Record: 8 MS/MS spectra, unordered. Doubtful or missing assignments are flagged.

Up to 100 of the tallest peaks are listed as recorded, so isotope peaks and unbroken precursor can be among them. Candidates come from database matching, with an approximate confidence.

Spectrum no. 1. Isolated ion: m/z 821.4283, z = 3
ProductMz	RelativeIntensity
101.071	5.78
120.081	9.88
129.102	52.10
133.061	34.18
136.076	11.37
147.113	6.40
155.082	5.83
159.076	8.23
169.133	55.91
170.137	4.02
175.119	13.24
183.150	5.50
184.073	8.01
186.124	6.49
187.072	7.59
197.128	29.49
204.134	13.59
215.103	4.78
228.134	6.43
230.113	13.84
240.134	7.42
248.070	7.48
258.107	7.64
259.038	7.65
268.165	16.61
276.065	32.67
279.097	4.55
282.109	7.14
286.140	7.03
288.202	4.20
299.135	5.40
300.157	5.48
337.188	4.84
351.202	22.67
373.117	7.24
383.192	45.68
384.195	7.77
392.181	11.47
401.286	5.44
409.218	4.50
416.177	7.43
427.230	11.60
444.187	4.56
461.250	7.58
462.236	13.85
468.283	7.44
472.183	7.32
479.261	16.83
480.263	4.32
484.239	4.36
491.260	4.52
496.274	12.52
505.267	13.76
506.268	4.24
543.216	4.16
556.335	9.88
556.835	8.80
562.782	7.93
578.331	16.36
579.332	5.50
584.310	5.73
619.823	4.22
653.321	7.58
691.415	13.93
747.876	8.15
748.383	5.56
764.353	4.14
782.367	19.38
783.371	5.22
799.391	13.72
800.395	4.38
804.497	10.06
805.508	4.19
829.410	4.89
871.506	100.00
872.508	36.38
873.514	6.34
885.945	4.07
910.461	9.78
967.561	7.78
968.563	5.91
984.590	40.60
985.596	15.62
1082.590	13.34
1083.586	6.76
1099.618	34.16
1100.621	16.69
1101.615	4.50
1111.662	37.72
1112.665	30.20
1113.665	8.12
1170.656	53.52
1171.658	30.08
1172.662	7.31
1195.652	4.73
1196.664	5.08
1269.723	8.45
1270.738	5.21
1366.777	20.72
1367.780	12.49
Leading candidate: KGPGSPEEKVDAALDYLLVQFGK as its M+1 isotope
Probability: 0.90
Chemical formula: C112H177N27O35; Protein's organism: Neurospora crassa; Neutral mass: 2461.263 Da (M+1 peak); Order taken from the database: K1-G2, P3-S5, P6-E7, A12-L14
Identified fragments: 129.102 y(1)-H2O, 351.202 y(3), 782.367 b(8), 479.261 y(4), 578.331 y(5), 691.415 y(6), 462.236 y(4)-NH3, 505.267 b(10)++, 204.134 y(2), 1082.590 y(9), 427.230 b(5), 392.181 LDY internal, 136.076 imm Y, 804.497 y(7), 120.081 imm F, 910.461 b(9), 747.876 b(15)++, 562.782 b(11)++, 967.561 y(8), 258.107 DAA internal, 461.250 y(4)-H2O, 653.321 b(7), 240.134 y(4)++, 286.140 VDA internal, 1083.586 y(9) M+1, 186.124 b(2), 147.113 y(1), 968.563 y(8) M+1, 101.071 imm Q, 748.383 b(15)++ M+1, 579.332 y(5) M+1, 300.157 ALD internal, 299.135 GPGS internal, 783.371 b(8) M+1, 829.410 b(16)++, 409.218 b(5)-H2O, 484.239 PEEK internal, 480.263 y(4) M+1, 764.353 b(8)-H2O, 885.945 b(17)++

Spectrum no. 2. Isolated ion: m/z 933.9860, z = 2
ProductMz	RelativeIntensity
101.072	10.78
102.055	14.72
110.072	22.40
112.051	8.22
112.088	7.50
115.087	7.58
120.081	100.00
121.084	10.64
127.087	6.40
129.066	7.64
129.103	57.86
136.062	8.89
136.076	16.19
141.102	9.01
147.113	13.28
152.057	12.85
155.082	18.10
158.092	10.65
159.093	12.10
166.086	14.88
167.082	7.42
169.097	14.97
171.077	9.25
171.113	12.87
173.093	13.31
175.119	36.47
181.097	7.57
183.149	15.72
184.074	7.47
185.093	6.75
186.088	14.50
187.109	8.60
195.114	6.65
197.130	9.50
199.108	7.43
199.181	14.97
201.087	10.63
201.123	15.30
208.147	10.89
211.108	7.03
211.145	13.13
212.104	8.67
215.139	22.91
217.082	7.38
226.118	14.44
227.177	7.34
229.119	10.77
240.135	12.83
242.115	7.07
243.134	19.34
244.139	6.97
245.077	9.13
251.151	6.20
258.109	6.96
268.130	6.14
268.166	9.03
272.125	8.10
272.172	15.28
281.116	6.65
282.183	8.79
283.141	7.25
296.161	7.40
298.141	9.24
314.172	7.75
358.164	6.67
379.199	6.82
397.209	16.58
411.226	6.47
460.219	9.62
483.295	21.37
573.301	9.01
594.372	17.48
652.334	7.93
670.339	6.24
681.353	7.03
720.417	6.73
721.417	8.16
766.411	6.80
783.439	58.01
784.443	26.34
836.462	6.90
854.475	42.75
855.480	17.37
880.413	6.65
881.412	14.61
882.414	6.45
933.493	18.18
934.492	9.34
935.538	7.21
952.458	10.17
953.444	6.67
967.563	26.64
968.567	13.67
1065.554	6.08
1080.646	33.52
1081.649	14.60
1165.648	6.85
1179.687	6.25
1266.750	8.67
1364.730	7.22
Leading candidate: ELATSSVLLAPILSES(ph)R as its M+1 isotope
Probability: 0.50
Close rivals: ELATSSVLLAPILS(ph)ESR as its M+1 isotope (confidence 0.45)
Protein's organism: Neurospora crassa; Neutral mass: 1865.957 Da (M+1 peak)
Identified fragments for the leading candidate: 783.439 b(8)-H2O, 854.475 y(8)-H3PO4, 175.119 y(1), 1080.646 y(10)-H3PO4, 967.563 b(10)-H2O, 784.443 b(8)-H2O M+1, 215.139 a(2), 243.134 b(2), 933.493 precursor++, 855.480 y(8)-H3PO4 M+1, 397.209 b(4)-H2O, 102.055 a(1), 881.412 y(7), 1081.649 y(10)-H3PO4 M+1, 968.567 b(10)-H2O M+1, 158.092 y(1)-NH3, 952.458 y(8), 460.219 y(4)-H3PO4, 573.301 y(5)-H3PO4, 282.183 LAP internal, 1266.750 y(12)-H3PO4, 314.172 b(3), 112.088 imm R-NH3, 296.161 b(3)-H2O, 1364.730 y(12), 244.139 b(2) M+1, 882.414 y(7) M+1, 1179.687 y(11)-H3PO4, 670.339 b(7)-H2O, 1065.554 y(9)

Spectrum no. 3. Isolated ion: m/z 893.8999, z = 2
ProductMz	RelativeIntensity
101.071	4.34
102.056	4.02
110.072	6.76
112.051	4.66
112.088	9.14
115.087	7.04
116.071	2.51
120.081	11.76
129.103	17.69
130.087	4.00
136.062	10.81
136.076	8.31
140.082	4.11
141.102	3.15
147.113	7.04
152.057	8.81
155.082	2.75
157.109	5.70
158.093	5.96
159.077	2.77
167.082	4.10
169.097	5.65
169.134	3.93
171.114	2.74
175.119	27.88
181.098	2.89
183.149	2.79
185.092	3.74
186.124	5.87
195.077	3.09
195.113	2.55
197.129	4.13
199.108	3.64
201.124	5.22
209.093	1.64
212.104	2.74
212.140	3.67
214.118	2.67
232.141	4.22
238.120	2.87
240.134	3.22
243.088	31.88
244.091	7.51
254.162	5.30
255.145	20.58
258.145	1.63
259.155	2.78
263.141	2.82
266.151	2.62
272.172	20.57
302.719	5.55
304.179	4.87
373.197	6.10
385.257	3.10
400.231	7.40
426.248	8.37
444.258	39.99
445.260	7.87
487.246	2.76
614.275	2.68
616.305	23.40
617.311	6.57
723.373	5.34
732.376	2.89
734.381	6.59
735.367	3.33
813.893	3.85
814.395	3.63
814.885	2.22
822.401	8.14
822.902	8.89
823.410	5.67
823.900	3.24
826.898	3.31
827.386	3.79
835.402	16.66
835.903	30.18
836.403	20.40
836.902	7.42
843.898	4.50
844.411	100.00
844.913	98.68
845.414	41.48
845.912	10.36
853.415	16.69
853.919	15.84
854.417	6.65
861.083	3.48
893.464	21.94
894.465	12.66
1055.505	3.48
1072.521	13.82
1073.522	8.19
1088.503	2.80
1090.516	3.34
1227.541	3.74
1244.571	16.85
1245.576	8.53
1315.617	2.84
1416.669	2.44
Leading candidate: RFSNLGGGVS(ph)DGDATPR as its M+1 isotope
Probability: 0.85
Close rivals: RFS(ph)NLGGGVSDGDATPR as its M+1 isotope (confidence 0.10)
Chemical formula: C70H113N24O29P; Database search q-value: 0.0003; Protein's organism: Neurospora crassa; Neutral mass: 1785.785 Da (M+1 peak); Order taken from the database: R1-F2, S3-G7, G8-D11, G12-D13, A14-T15
Identified fragments for the leading candidate: 844.411 precursor-H3PO4++, 844.913 precursor-H3PO4++ M+1, 845.414 precursor-H3PO4++ M+2, 444.258 y(4), 175.119 y(1), 616.305 y(6), 255.145 y(2)-NH3, 272.172 y(2), 1244.571 b(13)-H3PO4, 1072.521 b(11)-H3PO4, 120.081 imm F, 845.912 precursor-H3PO4++ M+3, 112.088 imm R-NH3, 1245.576 b(13)-H3PO4 M+1, 426.248 y(4)-H2O, 1073.522 b(11)-H3PO4 M+1, 445.260 y(4) M+1, 244.091 GDA internal, 617.311 y(6) M+1, 373.197 b(3)-H2O, 158.093 y(1)-NH3, 157.109 y(1)-H2O, 254.162 y(2)-H2O, 304.179 b(2), 199.108 TP internal, 181.098 TP-H2O internal, 732.376 b(7), 1315.617 b(14)-H3PO4, 487.246 b(4)-H2O, 171.114 LG internal, 214.118 GGV internal, 1416.669 b(15)-H3PO4

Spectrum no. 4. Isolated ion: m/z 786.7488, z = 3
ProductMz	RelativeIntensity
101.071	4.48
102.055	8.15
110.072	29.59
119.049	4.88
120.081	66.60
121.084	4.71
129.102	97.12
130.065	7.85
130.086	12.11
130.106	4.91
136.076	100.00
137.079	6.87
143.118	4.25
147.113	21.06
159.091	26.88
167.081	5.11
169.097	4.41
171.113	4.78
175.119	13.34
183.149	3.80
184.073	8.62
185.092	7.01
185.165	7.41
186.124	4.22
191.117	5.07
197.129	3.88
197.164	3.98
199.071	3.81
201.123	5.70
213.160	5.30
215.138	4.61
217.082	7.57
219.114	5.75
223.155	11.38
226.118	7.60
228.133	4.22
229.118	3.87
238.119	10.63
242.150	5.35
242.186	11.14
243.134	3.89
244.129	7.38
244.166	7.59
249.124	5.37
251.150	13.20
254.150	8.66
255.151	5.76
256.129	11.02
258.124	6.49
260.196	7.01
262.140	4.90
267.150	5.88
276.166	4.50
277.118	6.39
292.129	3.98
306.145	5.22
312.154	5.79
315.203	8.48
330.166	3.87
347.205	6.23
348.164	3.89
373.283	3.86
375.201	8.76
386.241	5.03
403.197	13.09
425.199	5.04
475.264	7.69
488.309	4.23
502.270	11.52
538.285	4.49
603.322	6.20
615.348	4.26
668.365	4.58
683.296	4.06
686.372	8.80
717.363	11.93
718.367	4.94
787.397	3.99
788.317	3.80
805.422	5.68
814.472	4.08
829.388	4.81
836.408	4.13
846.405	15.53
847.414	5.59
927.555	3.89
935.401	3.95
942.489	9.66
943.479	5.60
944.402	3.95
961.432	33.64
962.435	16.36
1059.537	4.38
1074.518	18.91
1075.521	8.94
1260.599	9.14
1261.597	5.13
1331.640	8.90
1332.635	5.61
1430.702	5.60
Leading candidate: LKSEIDKIVAWLDENQQATR as its M+1 isotope
Probability: 0.98
Chemical formula: C103H169N29O34; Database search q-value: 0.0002; Protein's organism: Neurospora crassa; Neutral mass: 2357.225 Da (M+1 peak); Order taken from the database: L1-K2, S3-D6
Identified fragments: 961.432 y(8), 159.091 imm W, 1074.518 y(9), 962.435 y(8) M+1, 846.405 y(7), 175.119 y(1), 717.363 y(6), 242.186 b(2), 1260.599 y(10), 1075.521 y(9) M+1, 1331.640 y(11), 686.372 b(6), 102.055 imm E, 475.264 y(4), 347.205 y(3), 603.322 y(5), 312.154 SEI-H2O internal, 1332.635 y(11) M+1, 1430.702 y(12), 847.414 y(7) M+1, 1261.597 y(10) M+1, 718.367 y(6) M+1, 829.388 y(7)-NH3, 668.365 b(6)-H2O, 276.166 y(2), 101.071 imm Q, 814.472 b(7), 944.402 y(8)-NH3, 927.555 b(8), 330.166 SEI internal

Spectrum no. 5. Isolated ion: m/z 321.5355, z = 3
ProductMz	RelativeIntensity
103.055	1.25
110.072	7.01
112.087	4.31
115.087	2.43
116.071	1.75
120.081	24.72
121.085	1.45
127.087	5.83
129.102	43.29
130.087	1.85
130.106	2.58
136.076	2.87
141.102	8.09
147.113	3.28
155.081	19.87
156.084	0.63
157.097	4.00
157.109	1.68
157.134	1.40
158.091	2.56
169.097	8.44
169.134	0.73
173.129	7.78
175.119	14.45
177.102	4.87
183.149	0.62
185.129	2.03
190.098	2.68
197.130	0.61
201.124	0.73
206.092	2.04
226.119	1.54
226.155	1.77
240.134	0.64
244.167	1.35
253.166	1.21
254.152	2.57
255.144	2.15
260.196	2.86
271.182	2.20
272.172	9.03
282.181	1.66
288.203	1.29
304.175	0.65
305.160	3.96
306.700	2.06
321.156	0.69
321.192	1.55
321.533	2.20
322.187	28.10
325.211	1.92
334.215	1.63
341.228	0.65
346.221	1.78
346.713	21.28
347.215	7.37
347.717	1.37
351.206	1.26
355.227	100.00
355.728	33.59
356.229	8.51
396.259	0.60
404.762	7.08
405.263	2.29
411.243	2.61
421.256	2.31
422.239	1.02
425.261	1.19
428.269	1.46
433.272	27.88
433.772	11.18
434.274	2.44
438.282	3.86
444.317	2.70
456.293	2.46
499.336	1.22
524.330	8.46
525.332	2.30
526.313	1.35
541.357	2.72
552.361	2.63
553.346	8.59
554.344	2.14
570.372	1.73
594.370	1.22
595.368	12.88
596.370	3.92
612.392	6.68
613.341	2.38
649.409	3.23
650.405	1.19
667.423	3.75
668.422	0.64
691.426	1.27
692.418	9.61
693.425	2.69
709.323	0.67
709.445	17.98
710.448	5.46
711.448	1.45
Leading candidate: PGVPALRPR
Probability: 0.99
Chemical formula: C43H75N15O10; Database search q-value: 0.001; Protein's organism: Neurospora crassa; Neutral mass: 961.585 Da; Termini: one end was not made by the enzyme; Order taken from the database: none
Identified fragments: 355.227 y(6)++, 129.102 GV-CO internal, 355.728 y(6)++ M+1, 433.272 y(8)++, 346.713 y(6)-NH3++, 155.081 b(2), 709.445 y(6), 175.119 y(1), 595.368 y(5)-NH3, 433.772 y(8)++ M+1, 692.418 y(6)-NH3, 272.172 y(2), 356.229 y(6)++ M+2, 524.330 y(4)-NH3, 169.097 PA internal, 141.102 PA-CO internal, 347.215 y(6)-NH3++ M+1, 404.762 y(7)++, 612.392 y(5), 127.087 a(2), 710.448 y(6) M+1, 112.087 imm R-NH3, 157.097 GV internal, 596.370 y(5)-NH3 M+1, 438.282 PALR internal, 541.357 y(4), 693.425 y(6)-NH3 M+1, 411.243 y(3)-NH3, 130.106 GV-CO internal M+1, 254.152 b(3), 158.091 y(1)-NH3, 434.274 y(8)++ M+2, 525.332 y(4)-NH3 M+1, 405.263 y(7)++ M+1, 321.533 precursor+++, 271.182 y(4)++, 255.144 y(2)-NH3, 306.700 y(5)++, 185.129 AL internal, 346.221 b(7)++, 226.155 a(3), 157.109 y(1)-H2O, 282.181 PAL internal, 428.269 y(3), 711.448 y(6) M+2, 157.134 AL-CO internal, 347.717 y(6)-NH3++ M+2, 691.426 b(7), 351.206 b(4), 422.239 b(5), 169.134 VP-CO internal, 341.228 ALR internal, 156.084 b(2) M+1, 197.130 VP internal

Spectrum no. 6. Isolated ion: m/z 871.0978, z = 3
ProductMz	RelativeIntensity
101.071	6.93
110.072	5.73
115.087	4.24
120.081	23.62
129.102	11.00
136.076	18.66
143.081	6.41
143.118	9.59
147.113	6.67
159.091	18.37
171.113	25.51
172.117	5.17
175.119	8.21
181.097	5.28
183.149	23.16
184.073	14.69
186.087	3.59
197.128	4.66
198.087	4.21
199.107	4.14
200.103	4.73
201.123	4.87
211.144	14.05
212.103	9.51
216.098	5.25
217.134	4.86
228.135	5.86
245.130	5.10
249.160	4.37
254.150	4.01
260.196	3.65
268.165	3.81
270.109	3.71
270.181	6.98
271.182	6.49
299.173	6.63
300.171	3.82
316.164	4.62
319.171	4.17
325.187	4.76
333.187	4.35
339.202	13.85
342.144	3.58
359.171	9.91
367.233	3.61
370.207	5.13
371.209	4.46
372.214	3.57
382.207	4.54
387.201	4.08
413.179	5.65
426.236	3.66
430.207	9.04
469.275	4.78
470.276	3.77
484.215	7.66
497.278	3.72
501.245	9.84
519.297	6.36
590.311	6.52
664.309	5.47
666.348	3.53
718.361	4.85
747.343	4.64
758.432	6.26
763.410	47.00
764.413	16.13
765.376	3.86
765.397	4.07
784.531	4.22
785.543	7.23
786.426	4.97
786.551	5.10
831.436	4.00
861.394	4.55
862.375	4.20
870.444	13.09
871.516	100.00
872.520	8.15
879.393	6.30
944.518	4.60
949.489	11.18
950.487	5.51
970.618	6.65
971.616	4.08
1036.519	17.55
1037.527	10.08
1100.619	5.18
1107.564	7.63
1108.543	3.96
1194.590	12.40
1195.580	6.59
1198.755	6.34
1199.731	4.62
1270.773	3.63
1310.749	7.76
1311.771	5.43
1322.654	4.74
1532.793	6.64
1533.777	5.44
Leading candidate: NPFAAYTNPTPIQSASWPFSLSGR as its M+2 isotope
Probability: 0.98
Chemical formula: C120H173N31O35; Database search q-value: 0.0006; Protein's organism: Neurospora crassa; Neutral mass: 2610.272 Da (M+2 peak); Order taken from the database: N1-P2, T7-N8, P9-T10, S20-L21, S22-G23
Identified fragments: 763.410 y(7), 171.113 PT-CO internal, 120.081 imm F, 183.149 PI-CO internal, 136.076 imm Y, 159.091 imm W, 1036.519 y(9), 764.413 y(7) M+1, 211.144 PI internal, 339.202 PIQ internal, 1194.590 y(11), 949.489 y(8), 1037.527 y(9) M+1, 359.171 b(3), 501.245 b(5), 212.103 b(2), 430.207 b(4), 175.119 y(1), 484.215 b(5)-NH3, 1107.564 y(10), 101.071 imm Q, 1532.793 y(14), 143.081 AA internal, 519.297 y(5), 879.393 b(8), 413.179 b(4)-NH3, 950.487 y(8) M+1, 664.309 b(6), 181.097 PT-H2O internal, 216.098 TN internal, 172.117 PT-CO internal M+1, 245.130 PF internal, 201.123 SL internal, 217.134 PF-CO internal, 718.361 y(13)++, 1322.654 y(12), 747.343 b(7)-H2O, 316.164 PFA internal, 861.394 b(8)-H2O, 382.207 y(7)++, 115.087 AA-CO internal, 198.087 TN-H2O internal, 862.375 b(8)-NH3, 319.171 y(3), 199.107 PT internal, 387.201 PFAA internal, 426.236 PIQS internal, 342.144 b(3)-NH3, 666.348 y(6)

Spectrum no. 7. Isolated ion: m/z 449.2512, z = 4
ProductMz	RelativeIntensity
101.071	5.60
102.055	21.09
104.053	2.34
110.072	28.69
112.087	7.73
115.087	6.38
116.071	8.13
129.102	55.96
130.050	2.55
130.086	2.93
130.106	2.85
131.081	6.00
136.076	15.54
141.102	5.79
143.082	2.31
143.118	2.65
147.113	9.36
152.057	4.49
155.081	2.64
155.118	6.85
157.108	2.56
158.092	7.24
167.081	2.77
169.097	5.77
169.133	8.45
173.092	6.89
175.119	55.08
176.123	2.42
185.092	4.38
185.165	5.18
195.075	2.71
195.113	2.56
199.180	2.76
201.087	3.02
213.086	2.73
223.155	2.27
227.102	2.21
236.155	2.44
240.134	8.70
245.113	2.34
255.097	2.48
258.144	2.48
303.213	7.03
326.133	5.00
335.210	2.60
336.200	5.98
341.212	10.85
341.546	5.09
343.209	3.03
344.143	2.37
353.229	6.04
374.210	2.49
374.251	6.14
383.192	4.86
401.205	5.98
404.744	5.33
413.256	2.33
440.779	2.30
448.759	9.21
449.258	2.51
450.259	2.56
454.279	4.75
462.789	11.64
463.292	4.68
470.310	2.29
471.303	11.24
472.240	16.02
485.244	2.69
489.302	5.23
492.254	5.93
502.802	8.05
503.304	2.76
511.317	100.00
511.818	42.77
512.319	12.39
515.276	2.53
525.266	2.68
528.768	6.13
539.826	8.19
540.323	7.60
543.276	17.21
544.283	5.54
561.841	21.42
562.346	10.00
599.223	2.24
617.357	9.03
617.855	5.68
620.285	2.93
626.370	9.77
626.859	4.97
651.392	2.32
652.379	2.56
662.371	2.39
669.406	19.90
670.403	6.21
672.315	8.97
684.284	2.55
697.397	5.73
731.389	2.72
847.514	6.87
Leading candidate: KEE(me)AAETPVRPTPAKR
Probability: 0.80
Close rivals: KE(me)EAAETPVRPTPAKR (confidence 0.10)
Protein's organism: Neurospora crassa; Neutral mass: 1792.976 Da
Identified fragments for the leading candidate: 511.317 y(9)++, 175.119 y(1), 511.818 y(9)++ M+1, 561.841 y(10)++, 102.055 imm E, 669.406 y(6), 543.276 b(5), 472.240 b(4), 512.319 y(9)++ M+2, 462.789 y(8)++, 471.303 y(4), 341.212 y(9)+++, 562.346 y(10)++ M+1, 626.370 y(11)++, 617.357 y(11)-H2O++, 672.315 b(6), 240.134 b(2)-H2O, 502.802 y(9)-NH3++, 112.087 imm R-NH3, 158.092 y(1)-NH3, 303.213 y(2), 173.092 AE-CO internal, 115.087 AA-CO internal, 670.403 y(6) M+1, 374.251 y(3), 353.229 PVR internal, 401.205 b(3), 141.102 PA-CO internal, 169.097 PA internal, 697.397 y(13)++, 617.855 y(11)-H2O++ M+1, 544.283 b(5) M+1, 404.744 y(7)-NH3++, 341.546 y(9)+++ M+1, 326.133 EE(me)A-H2O internal, 383.192 b(3)-H2O, 454.279 y(4)-NH3, 463.292 y(8)++ M+1, 201.087 AE internal, 503.304 y(9)-NH3++ M+1, 485.244 b(9)++, 525.266 b(5)-H2O, 335.210 y(6)++, 157.108 y(1)-H2O, 652.379 y(6)-NH3, 258.144 b(2), 236.155 y(4)++, 176.123 y(1) M+1, 344.143 EE(me)A internal, 413.256 y(7)++, 651.392 y(6)-H2O, 143.082 AA internal

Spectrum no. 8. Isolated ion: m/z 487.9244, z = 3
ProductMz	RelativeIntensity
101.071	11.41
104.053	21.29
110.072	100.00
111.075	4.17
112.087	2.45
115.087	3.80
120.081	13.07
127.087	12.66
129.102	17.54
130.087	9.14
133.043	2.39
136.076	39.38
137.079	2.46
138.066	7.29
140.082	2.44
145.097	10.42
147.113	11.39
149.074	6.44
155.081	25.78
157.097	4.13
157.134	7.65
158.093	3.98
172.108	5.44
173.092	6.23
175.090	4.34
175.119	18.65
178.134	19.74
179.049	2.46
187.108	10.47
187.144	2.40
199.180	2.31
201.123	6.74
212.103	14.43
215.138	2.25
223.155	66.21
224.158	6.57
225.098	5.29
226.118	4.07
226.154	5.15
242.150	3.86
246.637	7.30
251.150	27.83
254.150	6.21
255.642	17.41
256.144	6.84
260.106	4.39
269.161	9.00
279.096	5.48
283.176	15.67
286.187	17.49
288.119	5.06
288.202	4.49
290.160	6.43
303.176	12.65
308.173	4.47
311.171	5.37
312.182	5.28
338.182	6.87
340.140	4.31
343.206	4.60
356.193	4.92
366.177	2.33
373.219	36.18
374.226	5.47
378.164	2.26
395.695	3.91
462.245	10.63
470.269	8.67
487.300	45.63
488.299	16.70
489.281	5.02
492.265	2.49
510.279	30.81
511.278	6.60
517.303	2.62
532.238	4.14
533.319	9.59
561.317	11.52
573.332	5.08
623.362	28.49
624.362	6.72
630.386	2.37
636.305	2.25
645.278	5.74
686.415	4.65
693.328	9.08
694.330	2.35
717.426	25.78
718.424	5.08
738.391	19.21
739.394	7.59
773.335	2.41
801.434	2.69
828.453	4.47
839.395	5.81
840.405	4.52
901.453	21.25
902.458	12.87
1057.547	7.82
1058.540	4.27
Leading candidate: HIGPGVYDIHSPR(me)
Probability: 0.55
Close rivals: other (confidence 0.45)
Neutral mass: 1460.751 Da
Identified fragments: 110.072 imm H, 223.155 a(2), 136.076 imm Y, 373.219 y(3), 510.279 y(4), 623.362 y(5), 251.150 b(2), 155.081 GP internal, 901.453 y(7), 738.391 y(6), 129.102 GV-CO internal, 286.187 y(2), 255.642 y(4)++, 212.103 GPG internal, 902.458 y(7) M+1, 127.087 GP-CO internal, 303.176 y(5)-H2O++, 561.317 b(6), 462.245 b(5), 533.319 a(6), 269.161 y(2)-NH3, 1057.547 y(9), 739.394 y(6) M+1, 246.637 y(4)-H2O++, 338.182 IHS internal, 256.144 y(4)++ M+1, 624.362 y(5) M+1, 511.278 y(4) M+1, 224.158 a(2) M+1, 290.160 b(3)-H2O, 254.150 PGV internal, 839.395 b(8), 279.096 YD internal, 374.226 y(3) M+1, 172.108 y(1)-NH3, 311.171 GPGV internal, 225.098 HS internal, 312.182 y(5)++, 356.193 y(3)-NH3, 840.405 b(8) M+1, 308.173 b(3), 111.075 imm H M+1, 532.238 PGVYD internal, 157.097 GV internal, 492.265 y(4)-H2O, 137.079 imm Y M+1, 366.177 DIH internal, 378.164 VYD internal

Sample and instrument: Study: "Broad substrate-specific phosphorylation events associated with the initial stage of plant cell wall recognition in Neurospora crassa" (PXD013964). Species sampled: Neurospora crassa. Cleaved with trypsin. Acquisition instrument: Q Exactive.